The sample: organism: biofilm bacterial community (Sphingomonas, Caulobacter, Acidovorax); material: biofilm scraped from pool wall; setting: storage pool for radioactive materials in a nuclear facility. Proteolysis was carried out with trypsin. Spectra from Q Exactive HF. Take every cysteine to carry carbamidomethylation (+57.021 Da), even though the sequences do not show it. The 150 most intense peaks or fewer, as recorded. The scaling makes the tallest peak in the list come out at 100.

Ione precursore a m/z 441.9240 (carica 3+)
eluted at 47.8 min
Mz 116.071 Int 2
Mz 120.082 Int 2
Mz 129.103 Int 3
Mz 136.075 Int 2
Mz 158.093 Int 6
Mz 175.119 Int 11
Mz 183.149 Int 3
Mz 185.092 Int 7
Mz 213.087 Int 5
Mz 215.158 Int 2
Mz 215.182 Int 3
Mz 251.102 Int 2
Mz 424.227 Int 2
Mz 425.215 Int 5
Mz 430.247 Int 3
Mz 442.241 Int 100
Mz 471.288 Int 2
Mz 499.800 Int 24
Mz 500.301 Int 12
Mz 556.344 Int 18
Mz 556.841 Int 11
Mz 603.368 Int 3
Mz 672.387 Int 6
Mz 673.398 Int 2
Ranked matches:
* DPLGIRPLVMGR | probable, 90%
PTMs: none | Molecular formula: C58H102N18O15S | Calculated mass: 1322.7493 Da | Matched intensity: 43% | Bond coverage: 5 of 11 | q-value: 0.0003 | Order not shown by the fragments: D1-P2, I5-R6, P7-G11
Peaks accounted for:
mz,ion
158.093,y1-NH3+
175.119,y1+
185.092,a2+
213.087,b2+
471.288,y8++
499.800,y9++
500.301,y9++ M+1
556.344,y10++
556.841,y10++ M+1
672.387,y6+